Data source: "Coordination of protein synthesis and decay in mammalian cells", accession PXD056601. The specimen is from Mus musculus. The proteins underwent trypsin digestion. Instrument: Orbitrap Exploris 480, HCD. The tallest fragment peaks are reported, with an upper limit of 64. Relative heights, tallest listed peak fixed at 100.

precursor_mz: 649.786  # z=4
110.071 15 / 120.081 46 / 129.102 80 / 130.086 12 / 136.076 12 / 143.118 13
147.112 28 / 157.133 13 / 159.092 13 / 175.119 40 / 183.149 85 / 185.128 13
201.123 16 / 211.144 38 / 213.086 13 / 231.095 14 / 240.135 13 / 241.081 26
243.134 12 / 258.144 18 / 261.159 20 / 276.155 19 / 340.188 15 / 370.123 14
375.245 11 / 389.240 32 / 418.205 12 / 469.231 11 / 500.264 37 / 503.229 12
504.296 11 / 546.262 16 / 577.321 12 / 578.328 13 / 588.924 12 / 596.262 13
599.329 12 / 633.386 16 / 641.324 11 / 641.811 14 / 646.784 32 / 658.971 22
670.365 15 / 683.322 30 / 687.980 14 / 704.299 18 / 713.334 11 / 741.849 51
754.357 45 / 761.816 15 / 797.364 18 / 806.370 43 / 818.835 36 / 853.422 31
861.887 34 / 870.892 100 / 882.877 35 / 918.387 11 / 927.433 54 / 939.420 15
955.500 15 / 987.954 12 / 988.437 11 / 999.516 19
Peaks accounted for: 175.119 y1 +R, 503.229 y8^2, 596.262 y10^2 +AD, 646.784 y11^2 +T, 704.299 y12^2 +D, 761.816 y13^2 +D, 818.835 y14^2 +N, 882.877 y15^2 +K, 588.924 y15^3, 939.420 y16^2 +L, 987.954 y17^2 +P, 658.971 y17^3, 687.980 y18^3 +S, 241.081 b2-18, 370.123 b3-18, 231.095 a2, 120.081 imm(F)
Possible peptides:
* EEEFSPLKNDDTADRDNPSTC[Carbamidomethyl]R, probability 99%
PTMs: carbamidomethylation on C21
Formula: C104H162N32O44S
Monoisotopic mass: 2595.1143 Da
Matched intensity: 25%
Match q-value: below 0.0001
Protein: UDP-N-acetylhexosamine pyrophosphorylase-like protein 1 (Uap1l1, Q3TW96)
Location: 403-424
Taxon: Mus musculus
Residues whose order the peaks leave open: E1-F4, A13-D14, R15-C21